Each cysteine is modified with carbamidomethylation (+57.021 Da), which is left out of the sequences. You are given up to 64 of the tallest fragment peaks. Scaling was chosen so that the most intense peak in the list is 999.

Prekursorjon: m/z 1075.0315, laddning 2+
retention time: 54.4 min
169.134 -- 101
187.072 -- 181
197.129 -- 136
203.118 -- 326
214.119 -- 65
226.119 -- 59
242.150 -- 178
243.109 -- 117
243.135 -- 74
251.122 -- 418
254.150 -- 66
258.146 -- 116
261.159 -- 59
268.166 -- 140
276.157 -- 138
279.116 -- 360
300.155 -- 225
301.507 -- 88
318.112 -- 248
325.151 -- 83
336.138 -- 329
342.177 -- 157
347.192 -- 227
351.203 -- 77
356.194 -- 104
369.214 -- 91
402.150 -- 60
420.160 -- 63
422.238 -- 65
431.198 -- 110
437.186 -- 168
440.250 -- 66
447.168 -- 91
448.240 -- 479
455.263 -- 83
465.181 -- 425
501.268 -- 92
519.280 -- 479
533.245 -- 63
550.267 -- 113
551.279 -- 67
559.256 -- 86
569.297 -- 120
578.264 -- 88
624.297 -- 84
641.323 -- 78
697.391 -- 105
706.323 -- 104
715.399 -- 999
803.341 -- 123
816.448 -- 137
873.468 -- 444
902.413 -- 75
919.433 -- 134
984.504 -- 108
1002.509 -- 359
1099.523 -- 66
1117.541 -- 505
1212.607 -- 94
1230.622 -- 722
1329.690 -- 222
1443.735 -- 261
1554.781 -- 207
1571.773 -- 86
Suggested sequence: FMGEIQNVIDEGTPVATAEK
Certainty: secure, 99%
Elemental formula: C93H149N23O33S | Calculated mass: 2148.0409 Da | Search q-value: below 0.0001 | Precursor neutral mass: 2148.048 Da | Stretches of unproven order: F1-M2, P14-V15, E19-K20
Fragment ions:
169.134 -- 101 internal PV-CO
187.072 -- 181 internal GE
197.129 -- 136 internal PV
203.118 -- 326 unassigned
214.119 -- 65 internal NV
226.119 -- 59 unassigned
242.150 -- 178 internal IQ
243.109 -- 117 internal QN
243.135 -- 74 internal EI
251.122 -- 418 a2
254.150 -- 66 unassigned
258.146 -- 116 y2-H2O
261.159 -- 59 unassigned
268.166 -- 140 internal PVA
276.157 -- 138 y2
279.116 -- 360 b2
300.155 -- 225 internal GEI
301.507 -- 88 unassigned
318.112 -- 248 internal MGE
325.151 -- 83 unassigned
336.138 -- 329 b3
342.177 -- 157 internal QNV
347.192 -- 227 y3
351.203 -- 77 unassigned
356.194 -- 104 internal IQN
369.214 -- 91 internal TPVA
402.150 -- 60 unassigned
420.160 -- 63 unassigned
422.238 -- 65 unassigned
431.198 -- 110 internal MGEI
437.186 -- 168 a4
440.250 -- 66 internal PVATA
447.168 -- 91 b4-H2O
448.240 -- 479 y4
455.263 -- 83 internal IQNV
465.181 -- 425 b4
501.268 -- 92 y5-H2O
519.280 -- 479 y5
533.245 -- 63 unassigned
550.267 -- 113 y11-H2O²⁺
551.279 -- 67 unassigned
559.256 -- 86 unassigned
569.297 -- 120 internal PVATAE
578.264 -- 88 b5
624.297 -- 84 unassigned
641.323 -- 78 unassigned
697.391 -- 105 y7-H2O
706.323 -- 104 b6
715.399 -- 999 y7
803.341 -- 123 b7-NH3
816.448 -- 137 y8
873.468 -- 444 y9
902.413 -- 75 b8-NH3
919.433 -- 134 b8
984.504 -- 108 y10-H2O
1002.509 -- 359 y10
1099.523 -- 66 y11-H2O
1117.541 -- 505 y11
1212.607 -- 94 y12-H2O
1230.622 -- 722 y12
1329.690 -- 222 y13
1443.735 -- 261 y14
1554.781 -- 207 unassigned
1571.773 -- 86 unassigned

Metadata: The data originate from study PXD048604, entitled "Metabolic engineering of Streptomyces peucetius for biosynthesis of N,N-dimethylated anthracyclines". Biological source: Streptomyces peucetius subsp. caesius. Proteins were proteolysed with trypsin. The spectra come from Q Exactive HF, and fragmentation was by HCD.